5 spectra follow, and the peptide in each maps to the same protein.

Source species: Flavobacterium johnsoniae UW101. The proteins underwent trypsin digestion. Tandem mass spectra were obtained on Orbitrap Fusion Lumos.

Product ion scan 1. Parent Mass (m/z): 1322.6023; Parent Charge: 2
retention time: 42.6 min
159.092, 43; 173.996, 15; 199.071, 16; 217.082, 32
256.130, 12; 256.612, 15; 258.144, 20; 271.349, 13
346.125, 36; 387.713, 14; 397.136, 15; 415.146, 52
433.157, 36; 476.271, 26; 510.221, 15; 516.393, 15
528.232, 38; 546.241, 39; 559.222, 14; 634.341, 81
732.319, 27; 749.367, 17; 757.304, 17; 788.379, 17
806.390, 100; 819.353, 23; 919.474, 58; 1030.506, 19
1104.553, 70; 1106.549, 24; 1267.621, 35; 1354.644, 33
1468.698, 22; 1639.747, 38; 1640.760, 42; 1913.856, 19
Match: TDESLWSWGNNSYGQLGDGTSIEK - 90%
Annotation:
159.09  W immonium
199.07  b2-H2O
217.08  b2
258.14  y2-H2O
346.13  b3
415.15  b4-H2O
433.16  b4
476.27  y4
528.23  b5-H2O
546.24  b5
634.34  y6
732.32  b6
749.37  y7
788.38  y8-H2O
806.39  y8
819.35  b7
919.47  y9
1030.51  y10-NH3
1104.55  y11
1267.62  y12
1354.64  y13
1468.70  y14
1639.75  y16
1640.76  y16+i

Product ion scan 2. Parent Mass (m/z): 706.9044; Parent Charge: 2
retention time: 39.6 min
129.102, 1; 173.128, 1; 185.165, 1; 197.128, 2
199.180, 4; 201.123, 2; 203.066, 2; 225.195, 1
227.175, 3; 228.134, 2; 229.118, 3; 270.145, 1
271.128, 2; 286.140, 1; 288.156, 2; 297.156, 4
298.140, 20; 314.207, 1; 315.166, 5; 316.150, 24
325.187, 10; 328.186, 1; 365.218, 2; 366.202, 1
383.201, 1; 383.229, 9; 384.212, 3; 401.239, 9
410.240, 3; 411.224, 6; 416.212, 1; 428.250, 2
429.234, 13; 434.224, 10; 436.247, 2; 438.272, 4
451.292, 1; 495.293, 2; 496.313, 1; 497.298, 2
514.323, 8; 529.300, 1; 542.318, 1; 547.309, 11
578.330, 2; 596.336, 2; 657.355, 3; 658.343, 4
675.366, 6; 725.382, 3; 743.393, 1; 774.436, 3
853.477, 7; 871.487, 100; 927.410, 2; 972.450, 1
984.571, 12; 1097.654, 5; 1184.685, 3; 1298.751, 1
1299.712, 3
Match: IN(+0.98)SLIPVQIGTEK - 99%
Annotation:
129.10  y1-H2O
197.13  internal PV
199.18  internal LI-CO
201.12  a2
203.07  internal N(+0.98)S
227.18  internal LI
228.13  internal VQ
229.12  b2
288.16  a3
298.14  b3-H2O
314.21  internal SLI
316.15  b3
325.19  internal PVQ
401.24  a4
411.22  b4-H2O
416.21  y4-H2O
429.23  b4
434.22  y4
436.25  y8(2+)
438.27  internal IPVQ
495.29  internal PVQIG
514.32  a5
529.30  y5-H2O
542.32  b5
547.31  y5
596.34  internal PVQIGT
657.36  y6-H2O
658.34  y6-NH3
675.37  y6
774.44  y7
853.48  y8-H2O
871.49  y8
984.57  y9
1097.65  y10
1184.69  y11
1299.71  y12

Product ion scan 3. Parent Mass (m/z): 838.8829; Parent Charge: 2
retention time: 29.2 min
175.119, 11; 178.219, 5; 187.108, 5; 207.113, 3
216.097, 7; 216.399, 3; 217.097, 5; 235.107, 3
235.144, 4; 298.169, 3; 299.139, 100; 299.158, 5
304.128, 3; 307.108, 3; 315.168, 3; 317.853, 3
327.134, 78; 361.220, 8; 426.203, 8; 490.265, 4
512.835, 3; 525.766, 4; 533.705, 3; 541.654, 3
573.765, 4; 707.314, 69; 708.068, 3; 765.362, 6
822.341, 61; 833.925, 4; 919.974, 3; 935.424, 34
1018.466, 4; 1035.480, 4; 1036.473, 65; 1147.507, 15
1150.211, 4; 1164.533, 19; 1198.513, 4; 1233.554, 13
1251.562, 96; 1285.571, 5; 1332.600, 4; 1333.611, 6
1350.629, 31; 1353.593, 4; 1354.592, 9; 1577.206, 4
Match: YYVSQTIN(+0.98)GC(+57.02)ESVR - 99%
Annotation:
175.12  y1
187.11  internal VS
216.10  internal SQ
299.14  a2
315.17  internal VSQ
327.13  b2
361.22  y3
426.20  b3
490.27  y4
573.77  y10-H2O(2+)
707.31  y6
822.34  y7
935.42  y8
1018.47  y9-H2O
1036.47  y9
1147.51  y10-NH3
1164.53  y10
1233.55  y11-H2O
1251.56  y11
1333.61  y12-NH3
1350.63  y12

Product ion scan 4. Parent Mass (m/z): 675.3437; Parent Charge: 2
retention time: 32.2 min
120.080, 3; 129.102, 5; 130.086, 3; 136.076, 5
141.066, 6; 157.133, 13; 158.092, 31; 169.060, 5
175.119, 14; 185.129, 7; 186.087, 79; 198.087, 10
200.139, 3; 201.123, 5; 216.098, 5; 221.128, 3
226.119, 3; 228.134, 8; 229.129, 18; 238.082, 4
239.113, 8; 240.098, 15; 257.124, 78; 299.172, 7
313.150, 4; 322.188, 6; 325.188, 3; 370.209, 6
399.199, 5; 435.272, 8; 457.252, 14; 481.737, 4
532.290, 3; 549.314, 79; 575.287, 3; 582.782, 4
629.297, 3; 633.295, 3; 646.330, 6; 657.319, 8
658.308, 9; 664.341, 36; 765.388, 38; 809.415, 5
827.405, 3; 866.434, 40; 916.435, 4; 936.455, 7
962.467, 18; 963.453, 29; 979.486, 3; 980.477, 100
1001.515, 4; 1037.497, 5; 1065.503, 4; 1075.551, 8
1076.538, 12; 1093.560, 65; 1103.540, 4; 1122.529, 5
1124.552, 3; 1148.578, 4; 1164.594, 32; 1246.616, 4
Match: NAALNTTN(+0.98)NLFR - 99%
Annotation:
120.08  F immonium
157.13  internal AL-CO
158.09  a2
169.06  b2-NH3
175.12  y1
185.13  internal AL
186.09  b2
198.09  internal NT-H2O
200.14  internal LN-CO
216.10  internal NT
228.13  internal LN
229.13  a3
239.11  b3-H2O
240.10  b3-NH3
257.12  b3
299.17  internal ALN
322.19  y2
370.21  b4
435.27  y3
481.74  y8-H2O(2+)
532.29  y4-NH3
549.31  y4
664.34  y5
765.39  y6
866.43  y7
962.47  y8-H2O
963.45  y8-NH3
980.48  y8
1075.55  y9-H2O
1076.54  y9-NH3
1093.56  y9
1164.59  y10

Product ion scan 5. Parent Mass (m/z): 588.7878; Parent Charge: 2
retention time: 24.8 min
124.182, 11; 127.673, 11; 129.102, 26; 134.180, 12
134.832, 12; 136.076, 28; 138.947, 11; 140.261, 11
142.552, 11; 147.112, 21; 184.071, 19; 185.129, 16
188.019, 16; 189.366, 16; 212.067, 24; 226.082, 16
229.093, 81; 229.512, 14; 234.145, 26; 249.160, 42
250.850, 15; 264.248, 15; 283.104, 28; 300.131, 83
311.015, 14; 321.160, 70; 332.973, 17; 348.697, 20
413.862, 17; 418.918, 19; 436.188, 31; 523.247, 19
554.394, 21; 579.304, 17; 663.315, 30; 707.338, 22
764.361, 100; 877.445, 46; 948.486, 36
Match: NNALTNLDC(+71.04)K - 90%
Annotation:
129.10  y1-H2O
147.11  y1
185.13  internal AL
212.07  b2-NH3
229.09  b2
283.10  b3-NH3
300.13  b3
321.16  y2
436.19  y3
663.32  y5
764.36  y6
877.45  y7
948.49  y8

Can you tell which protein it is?
Regulator of chromosome condensation, RCC1 (Fjoh_1189, A5FKP6).